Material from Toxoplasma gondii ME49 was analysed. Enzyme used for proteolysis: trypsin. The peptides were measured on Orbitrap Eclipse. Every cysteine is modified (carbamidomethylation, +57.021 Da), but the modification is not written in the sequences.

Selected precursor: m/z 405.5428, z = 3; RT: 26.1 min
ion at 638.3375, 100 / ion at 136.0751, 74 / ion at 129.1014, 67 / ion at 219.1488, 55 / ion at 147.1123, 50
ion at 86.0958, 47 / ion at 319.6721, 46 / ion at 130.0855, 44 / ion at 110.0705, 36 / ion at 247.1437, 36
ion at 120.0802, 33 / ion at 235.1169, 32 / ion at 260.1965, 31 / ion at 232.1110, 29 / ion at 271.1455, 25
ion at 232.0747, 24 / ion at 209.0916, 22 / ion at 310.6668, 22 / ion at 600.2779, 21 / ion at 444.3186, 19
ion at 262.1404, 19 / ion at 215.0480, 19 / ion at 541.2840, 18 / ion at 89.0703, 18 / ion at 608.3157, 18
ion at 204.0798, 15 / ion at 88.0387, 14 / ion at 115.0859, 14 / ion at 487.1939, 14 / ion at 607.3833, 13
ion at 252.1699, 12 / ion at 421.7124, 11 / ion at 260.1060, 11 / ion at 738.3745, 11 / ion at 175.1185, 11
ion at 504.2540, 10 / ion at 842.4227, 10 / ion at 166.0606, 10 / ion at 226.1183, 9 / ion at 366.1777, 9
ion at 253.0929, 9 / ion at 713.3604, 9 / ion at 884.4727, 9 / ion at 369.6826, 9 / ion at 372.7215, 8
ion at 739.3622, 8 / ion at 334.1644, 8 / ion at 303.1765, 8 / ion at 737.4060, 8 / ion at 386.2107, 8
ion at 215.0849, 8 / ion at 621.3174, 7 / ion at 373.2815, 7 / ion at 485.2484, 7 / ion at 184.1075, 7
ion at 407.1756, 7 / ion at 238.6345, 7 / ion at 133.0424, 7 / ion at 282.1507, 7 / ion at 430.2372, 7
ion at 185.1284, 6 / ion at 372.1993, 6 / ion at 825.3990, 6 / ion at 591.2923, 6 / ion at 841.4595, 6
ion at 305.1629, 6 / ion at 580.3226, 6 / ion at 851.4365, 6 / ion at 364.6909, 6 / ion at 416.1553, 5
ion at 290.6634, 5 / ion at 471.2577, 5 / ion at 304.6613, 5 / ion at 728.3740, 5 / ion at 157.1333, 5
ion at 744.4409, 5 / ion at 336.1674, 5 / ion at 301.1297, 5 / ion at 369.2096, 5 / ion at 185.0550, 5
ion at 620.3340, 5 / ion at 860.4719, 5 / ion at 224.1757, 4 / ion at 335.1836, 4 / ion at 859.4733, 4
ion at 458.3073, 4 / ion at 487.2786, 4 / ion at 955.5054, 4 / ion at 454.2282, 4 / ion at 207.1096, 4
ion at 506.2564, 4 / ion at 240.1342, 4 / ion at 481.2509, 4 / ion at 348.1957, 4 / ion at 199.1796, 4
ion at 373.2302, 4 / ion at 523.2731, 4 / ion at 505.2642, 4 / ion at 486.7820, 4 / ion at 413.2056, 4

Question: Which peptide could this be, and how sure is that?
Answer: ACVFVPHTAGR, 0.99

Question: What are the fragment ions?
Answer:
ion	m/z
y6	638.3375
y6(2+)	319.6721
imm H	110.0705
imm F	120.0802
y5(2+)	271.1455
b2	232.0747
y6-H2O(2+)	310.6668
y5-H2O(2+)	262.1404
y5	541.2840
a2	204.0798
y1	175.1185
y8	884.4727
y3	303.1765
y7	737.4060
y4-H2O	386.2107
int. CVF	407.1756
imm C(cam)	133.0424
int. PHT	336.1674
y7(2+)	369.2096
y5-H2O	523.2731

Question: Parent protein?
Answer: Ribosomal protein RPS5 (RPS5, A0A125YNF9), residues 33 to 43.